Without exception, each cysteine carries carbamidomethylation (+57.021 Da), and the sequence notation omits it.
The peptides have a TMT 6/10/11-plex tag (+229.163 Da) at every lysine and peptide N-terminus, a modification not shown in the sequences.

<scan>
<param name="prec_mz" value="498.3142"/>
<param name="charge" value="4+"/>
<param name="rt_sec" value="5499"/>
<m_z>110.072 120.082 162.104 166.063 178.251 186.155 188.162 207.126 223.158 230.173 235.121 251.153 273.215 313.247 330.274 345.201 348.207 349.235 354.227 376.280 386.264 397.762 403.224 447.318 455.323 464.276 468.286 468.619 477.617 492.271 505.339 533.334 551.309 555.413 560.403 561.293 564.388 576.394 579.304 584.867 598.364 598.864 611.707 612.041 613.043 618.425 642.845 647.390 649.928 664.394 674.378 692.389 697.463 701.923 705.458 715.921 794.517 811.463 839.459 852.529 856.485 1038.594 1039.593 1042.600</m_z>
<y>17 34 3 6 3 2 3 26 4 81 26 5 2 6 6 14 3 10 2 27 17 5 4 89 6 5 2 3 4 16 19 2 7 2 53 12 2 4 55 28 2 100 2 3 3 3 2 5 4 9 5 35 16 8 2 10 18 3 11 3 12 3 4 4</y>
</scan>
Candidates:
1. DFSIFKPHLAK	0.99
Theoretical neutral mass: 1989.2020 Da
Precursor mass error: +12.9 ppm
Bond coverage: 10 of 10
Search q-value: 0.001
Taxon: Desulfitobacterium hafniense
Measured neutral mass: 1989.228 Da
Order not shown by the fragments: none
What each peak is:
598.864 → b6^2+
447.318 → y2
230.173 → whole tag
579.304 → b3
560.403 → y3
692.389 → b4
120.082 → F immonium
376.280 → y1
207.126 → int(PH-CO)
235.121 → int(PH)
505.339 → int(FK)
794.517 → y5
110.072 → H immonium
492.271 → b2
697.463 → y4
345.201 → b1
561.293 → b3-H2O
839.459 → b5
715.921 → b8^2+
349.235 → y4^2+
664.394 → a4
551.309 → a3
455.323 → int(KP)
674.378 → b4-H2O
464.276 → a2
397.762 → y5^2+
647.390 → b7^2+
251.153 → int(HL)
649.928 → y7^2+
576.394 → y6^2+
223.158 → int(HL-CO)
477.617 → b8^3+
811.463 → a5
618.425 → int(IFK)
348.207 → int(PHL)
705.458 → int(SIFK)

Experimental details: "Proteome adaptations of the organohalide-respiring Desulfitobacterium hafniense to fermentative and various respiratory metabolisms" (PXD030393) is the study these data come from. Origin (species): Desulfitobacterium hafniense DCB-2. Experimental condition: strain: DCB-2; material: cells; extract: OFF-Gel peptide fraction; fraction: 11. Digest: trypsin. Instrument: Orbitrap Fusion Lumos, HCD.